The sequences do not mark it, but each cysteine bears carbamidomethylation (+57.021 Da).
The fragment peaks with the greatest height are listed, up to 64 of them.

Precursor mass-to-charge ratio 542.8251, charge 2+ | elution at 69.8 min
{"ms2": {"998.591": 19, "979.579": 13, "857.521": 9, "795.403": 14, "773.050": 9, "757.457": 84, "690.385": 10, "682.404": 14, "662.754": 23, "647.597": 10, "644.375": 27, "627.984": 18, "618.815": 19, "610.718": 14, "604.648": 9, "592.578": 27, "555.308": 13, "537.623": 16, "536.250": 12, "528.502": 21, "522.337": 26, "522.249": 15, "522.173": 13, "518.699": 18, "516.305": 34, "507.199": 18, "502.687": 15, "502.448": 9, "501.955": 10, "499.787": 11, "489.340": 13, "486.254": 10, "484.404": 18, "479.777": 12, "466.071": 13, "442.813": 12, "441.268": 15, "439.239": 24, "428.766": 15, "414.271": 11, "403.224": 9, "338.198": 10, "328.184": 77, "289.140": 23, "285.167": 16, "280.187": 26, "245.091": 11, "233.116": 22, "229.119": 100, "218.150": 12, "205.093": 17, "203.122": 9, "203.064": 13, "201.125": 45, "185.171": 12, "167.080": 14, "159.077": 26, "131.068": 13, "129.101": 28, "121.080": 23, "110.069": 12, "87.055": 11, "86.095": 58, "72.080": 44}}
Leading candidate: DLVLQLVER
ID confidence: 98%
PTMs: none; Molecular formula: C48H85N13O15; Calculated mass: 1083.6288 Da; Precursor mass error: +6.3 ppm; Matched intensity: 40%; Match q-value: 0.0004; Source protein: Transmembrane protein (L484_011973, W9RH39); Precursor neutral mass: 1083.636 Da; Order not shown by the fragments: D1-L2, V7-R9
What each peak is:
  72.080 imm V
  86.095 imm L/I
  201.125 a2
  229.119 b2
  328.184 b3
  403.224 y3
  428.766 y7(2+)
  441.268 b4
  516.305 y4
  644.375 y5
  682.404 b6
  757.457 y6

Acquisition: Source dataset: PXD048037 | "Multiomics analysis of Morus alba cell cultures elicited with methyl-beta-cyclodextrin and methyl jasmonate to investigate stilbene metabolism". The biological source of the sample is Morus alba. The sample: material: suspension culture cells; extract: total protein, phenol extraction, tryptic digest; time: 24 h. The protease here was trypsin. Instrument: 6550 iFunnel Q-TOF LC/MS; fragmentation: CID.